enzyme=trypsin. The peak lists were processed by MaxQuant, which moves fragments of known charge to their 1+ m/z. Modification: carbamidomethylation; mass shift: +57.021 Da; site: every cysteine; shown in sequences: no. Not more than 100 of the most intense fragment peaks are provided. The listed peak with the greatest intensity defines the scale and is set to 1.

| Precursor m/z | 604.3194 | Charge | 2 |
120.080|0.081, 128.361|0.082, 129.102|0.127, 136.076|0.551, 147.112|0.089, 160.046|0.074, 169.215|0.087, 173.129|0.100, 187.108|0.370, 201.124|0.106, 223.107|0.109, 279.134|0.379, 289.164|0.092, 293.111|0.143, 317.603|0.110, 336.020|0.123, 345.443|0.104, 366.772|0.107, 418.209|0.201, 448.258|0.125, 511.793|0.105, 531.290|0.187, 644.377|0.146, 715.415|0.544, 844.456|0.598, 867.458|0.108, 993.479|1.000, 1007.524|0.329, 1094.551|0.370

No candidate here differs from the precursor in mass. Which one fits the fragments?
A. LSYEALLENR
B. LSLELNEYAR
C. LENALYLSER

Select A (LSYEALLENR). The number of matched b and y ions is 9 for A, 3 for B and 1 for C.

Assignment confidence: 0.99
Fragment annotation:
289.164,y2
418.209,y3
531.290,y4
644.377,y5
715.415,y6
844.456,y7
1007.524,y8
1094.551,y9
201.124,b2
173.129,a2
136.076,Y immonium